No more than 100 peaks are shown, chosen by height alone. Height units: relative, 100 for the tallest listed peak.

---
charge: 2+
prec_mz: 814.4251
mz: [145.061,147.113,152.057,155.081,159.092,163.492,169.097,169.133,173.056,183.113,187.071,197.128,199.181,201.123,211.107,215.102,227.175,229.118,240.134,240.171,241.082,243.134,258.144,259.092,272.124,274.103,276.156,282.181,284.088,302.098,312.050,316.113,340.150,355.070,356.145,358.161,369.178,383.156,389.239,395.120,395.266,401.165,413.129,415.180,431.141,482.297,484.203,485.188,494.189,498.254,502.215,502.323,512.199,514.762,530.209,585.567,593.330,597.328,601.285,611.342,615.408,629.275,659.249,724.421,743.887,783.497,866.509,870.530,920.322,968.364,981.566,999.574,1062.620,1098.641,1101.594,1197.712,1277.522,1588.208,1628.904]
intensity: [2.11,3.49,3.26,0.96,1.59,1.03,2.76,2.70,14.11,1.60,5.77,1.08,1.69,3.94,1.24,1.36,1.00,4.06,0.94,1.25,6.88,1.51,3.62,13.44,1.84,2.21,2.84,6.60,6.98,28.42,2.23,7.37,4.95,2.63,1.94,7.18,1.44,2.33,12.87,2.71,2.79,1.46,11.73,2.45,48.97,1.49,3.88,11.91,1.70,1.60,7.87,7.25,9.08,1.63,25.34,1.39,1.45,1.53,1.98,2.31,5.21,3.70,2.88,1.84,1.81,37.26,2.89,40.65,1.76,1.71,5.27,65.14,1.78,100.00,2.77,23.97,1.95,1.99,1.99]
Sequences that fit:
1. DGEEVVESPALLLEK (near certain)
PTMs: none
Monoisotopic mass: 1626.8352 Da
Precursor error: +0.3 ppm
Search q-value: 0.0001
Precursor neutral mass: 1626.836 Da
Order taken from the database: D1-G2, P9-A10
Fragment annotation: y1 (147.113), y2 (276.156), y3 (389.239), y4 (502.323), y5 (615.408), y7 (783.497), y8 (870.530), y9 (999.574), y10 (1098.641), y11 (1197.712), b2 (173.056), b3 (302.098), b4 (431.141), b5 (530.209), b6 (629.275), y2-18 (258.144), y9-18 (981.566), b3-18 (284.088), b4-18 (413.129), b5-18 (512.199), a2 (145.061), a3 (274.103), a5 (502.215), a6 (601.285), internal PA (169.097), internal GE (187.071), internal LL-28 (199.181), internal EV-28 (201.123), internal EV-18 (211.107), internal LL (227.175), internal EV (229.118), internal EE-18 (241.082), internal LE (243.134), internal EE (259.092), internal PAL (282.181), internal GEE (316.113), internal EEV-18 (340.150), internal EEV (358.161), internal PALL (395.266), internal GEEV (415.180)

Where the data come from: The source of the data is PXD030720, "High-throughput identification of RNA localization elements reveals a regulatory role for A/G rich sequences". The biological source of the sample is Mus musculus. Experimental condition: material: RNA pull-down eluate from differentiated neuronal cell lysate; extract: desthiobiotinylated RNA affinity purification. Protein digestion was performed with trypsin. The instrument used was Q Exactive HF. Charge deconvolution was applied to those fragments whose charge was readable.